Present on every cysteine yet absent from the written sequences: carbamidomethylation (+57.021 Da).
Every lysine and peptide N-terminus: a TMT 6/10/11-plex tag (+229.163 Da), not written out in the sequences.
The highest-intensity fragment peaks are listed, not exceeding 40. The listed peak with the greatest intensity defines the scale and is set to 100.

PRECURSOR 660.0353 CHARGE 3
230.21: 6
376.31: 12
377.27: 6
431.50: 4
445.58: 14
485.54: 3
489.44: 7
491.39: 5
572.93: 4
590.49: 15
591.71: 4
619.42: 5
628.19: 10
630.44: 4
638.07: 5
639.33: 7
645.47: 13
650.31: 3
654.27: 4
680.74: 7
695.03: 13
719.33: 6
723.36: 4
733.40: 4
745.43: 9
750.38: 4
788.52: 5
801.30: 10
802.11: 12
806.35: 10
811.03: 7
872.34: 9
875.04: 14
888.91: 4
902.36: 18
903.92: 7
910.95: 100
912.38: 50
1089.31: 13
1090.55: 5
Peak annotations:
  376.31 y1
  445.58 b5 2+
  489.44 y2
  491.39 b2
  590.49 y3
  619.42 b3
  630.44 b8 2+
  654.27 prec-H2O 3+
  680.74 y9 2+
  695.03 b9 2+
  719.33 y4
  733.40 b4
  745.43 b10 2+
  788.52 y5-H2O
  801.30 y11 2+
  802.11 b11 2+
  806.35 y5
Proposed sequence: FNQNRPWSETIK 99%
PTMs: only the fixed ones
Calculated mass: 1977.0838 Da
Precursor error: +0.1 ppm
Matched intensity: 32%
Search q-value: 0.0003
Protein match: Mediator of RNA polymerase II transcription subunit 1 (MED1, Q15648)
Protein's organism: Homo sapiens
Observed mass: 1977.084 Da

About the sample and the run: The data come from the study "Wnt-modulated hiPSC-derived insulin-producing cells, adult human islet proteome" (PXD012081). Sample from Homo sapiens. Digestion protease: trypsin. Fragment spectra were generated by CID and measured on Orbitrap Fusion. Fragment masses are of low resolution, good to about 0.5 m/z.